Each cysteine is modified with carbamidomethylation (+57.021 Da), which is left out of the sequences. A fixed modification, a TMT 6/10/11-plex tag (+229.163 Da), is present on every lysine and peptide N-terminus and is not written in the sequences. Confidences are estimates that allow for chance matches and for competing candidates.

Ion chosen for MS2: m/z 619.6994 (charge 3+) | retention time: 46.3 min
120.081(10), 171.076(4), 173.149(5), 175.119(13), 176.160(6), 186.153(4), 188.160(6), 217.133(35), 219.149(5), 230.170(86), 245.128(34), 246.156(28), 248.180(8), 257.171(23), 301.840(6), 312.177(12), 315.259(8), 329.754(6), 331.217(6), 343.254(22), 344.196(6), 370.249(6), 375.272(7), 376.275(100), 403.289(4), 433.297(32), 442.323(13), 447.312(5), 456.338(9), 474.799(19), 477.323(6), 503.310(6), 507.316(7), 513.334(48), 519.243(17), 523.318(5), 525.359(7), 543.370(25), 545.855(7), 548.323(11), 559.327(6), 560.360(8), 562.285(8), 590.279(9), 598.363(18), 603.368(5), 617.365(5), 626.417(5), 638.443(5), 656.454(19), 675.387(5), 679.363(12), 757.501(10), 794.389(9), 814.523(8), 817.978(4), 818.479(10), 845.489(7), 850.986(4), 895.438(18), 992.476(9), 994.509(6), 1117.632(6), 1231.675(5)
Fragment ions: {"y1 +K": 376.275, "y2 +T": 477.323, "b4^2": 474.799, "b5^2 +G": 503.310, "b7^2 +ID": 617.365, "y3-CH4SO": 560.360, "y4-CH4SO": 675.387, "y6-CH4SO": 845.489, "precursor-CH4SO^3": 598.363, "imm. F": 120.081, "intact tag": 230.170}
Proposed sequence: KVFDGIDM(ox)TK
Confidence: confident
PTMs: oxidation on M8 | Calculated mass: 1856.0686 Da | Precursor error: +4.2 ppm | Matched intensity: 31% | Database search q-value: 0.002

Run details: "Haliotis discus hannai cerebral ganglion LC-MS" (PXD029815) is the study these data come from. organism=Haliotis discus hannai. Experimental condition: run type: fraction series; material: cerebral ganglion; time of day: 00:00 (group D) and 12:00 (group L) mixed in TMT set. Digestion protease: trypsin. MS2 spectra: HCD, acquired on LTQ FT.